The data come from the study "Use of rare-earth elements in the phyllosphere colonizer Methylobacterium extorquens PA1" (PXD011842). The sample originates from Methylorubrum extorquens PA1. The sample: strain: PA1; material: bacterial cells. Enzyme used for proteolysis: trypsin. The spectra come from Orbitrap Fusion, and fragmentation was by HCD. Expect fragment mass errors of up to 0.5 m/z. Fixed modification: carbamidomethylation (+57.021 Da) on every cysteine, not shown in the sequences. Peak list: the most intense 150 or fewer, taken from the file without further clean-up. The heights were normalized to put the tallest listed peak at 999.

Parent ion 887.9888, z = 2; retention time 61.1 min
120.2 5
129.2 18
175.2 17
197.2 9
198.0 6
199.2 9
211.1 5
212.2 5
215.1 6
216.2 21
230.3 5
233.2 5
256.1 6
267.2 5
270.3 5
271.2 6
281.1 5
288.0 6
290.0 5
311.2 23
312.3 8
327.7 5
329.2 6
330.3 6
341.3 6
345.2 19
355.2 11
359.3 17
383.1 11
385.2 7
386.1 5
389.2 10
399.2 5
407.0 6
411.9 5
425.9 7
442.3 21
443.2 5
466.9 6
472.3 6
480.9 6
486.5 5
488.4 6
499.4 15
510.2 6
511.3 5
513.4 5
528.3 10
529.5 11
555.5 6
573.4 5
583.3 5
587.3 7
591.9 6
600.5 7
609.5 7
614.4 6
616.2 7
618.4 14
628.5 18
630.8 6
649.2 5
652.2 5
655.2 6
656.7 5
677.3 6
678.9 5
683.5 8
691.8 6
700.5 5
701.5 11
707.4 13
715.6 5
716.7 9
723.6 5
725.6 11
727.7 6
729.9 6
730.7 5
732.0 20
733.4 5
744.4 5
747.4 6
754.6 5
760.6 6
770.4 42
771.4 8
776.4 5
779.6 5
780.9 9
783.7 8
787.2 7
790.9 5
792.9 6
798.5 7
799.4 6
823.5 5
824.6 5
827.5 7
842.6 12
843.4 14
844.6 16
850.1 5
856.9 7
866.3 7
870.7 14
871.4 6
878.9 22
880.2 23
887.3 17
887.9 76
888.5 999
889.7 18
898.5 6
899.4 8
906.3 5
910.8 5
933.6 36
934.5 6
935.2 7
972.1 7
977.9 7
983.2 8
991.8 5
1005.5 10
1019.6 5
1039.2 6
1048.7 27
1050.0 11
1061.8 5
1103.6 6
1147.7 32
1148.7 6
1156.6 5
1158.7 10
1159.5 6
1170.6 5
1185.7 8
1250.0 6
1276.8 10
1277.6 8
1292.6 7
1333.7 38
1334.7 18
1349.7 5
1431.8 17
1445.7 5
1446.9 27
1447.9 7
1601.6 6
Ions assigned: 175.2 is y1, 199.2 is b2-NH3, 216.2 is b2, 270.3 is y2-H2O, 311.2 is b3-H2O, 329.2 is b3, 389.2 is y3, 442.3 is b4, 443.2 is b4 M+1, 488.4 is y4, 499.4 is b5, 628.5 is b6, 770.4 is y7, 771.4 is y7 M+1, 844.6 is y15^2, 878.9 is p-H2O^2, 933.6 is y8, 934.5 is y8 M+1, 1005.5 is b9, 1048.7 is y9, 1147.7 is y10, 1148.7 is y10 M+1, 1276.8 is y11, 1277.6 is y11 M+1, 1333.7 is y12, 1334.7 is y12 M+1, 1446.9 is y13, 1447.9 is y13 M+1
What it could be:
1. SKLLGEVDYPNAVTLR - 99%
Formula: C79H131N21O25
Calculated monoisotopic mass: 1773.9625 Da
Explained intensity: 19%
Bonds covered: 12 of 15
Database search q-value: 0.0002
Protein match: dTDP-4-dehydrorhamnose reductase (TK0001_1611, A0A2N9ALN2)
Species: Methylorubrum extorquens
Observed mass: 1773.963 Da
Order not fixed by the main ion series: P10-A12, T14-L15